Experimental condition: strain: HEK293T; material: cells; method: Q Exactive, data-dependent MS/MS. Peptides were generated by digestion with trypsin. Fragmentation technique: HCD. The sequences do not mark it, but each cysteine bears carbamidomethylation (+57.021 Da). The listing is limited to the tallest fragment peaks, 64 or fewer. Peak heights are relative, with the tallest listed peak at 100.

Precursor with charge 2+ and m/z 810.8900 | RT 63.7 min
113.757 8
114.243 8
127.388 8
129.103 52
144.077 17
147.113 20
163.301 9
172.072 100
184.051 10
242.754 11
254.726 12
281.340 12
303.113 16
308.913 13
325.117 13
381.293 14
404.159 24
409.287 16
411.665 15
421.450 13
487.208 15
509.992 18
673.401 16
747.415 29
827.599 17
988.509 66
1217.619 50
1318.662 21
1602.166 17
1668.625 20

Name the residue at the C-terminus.
It is lysine (K).

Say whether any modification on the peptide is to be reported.
Yes (carbamylation on the N-terminus).

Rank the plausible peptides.
[Carbamyl]-QMTTQGEELREQK
Probability correct: 99%

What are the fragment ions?
172.072 (b1) | 988.509 (y8) | 129.103 (y1-H2O) | 1217.619 (y10) | 404.159 (b3) | 1318.662 (y11) | 147.113 (y1) | 144.077 (a1) | 673.401 (y5) | 303.113 (b2)

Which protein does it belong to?
Golgin subfamily A member 4 (GOLGA4, Q13439), residues 393 to 405.

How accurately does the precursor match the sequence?
Referenced to the computed m/z of 810.8859, the error is +5.0 ppm.

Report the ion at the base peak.
The ion at m/z 172.072 is b1, corresponding to the first residue (Q), charge 1+.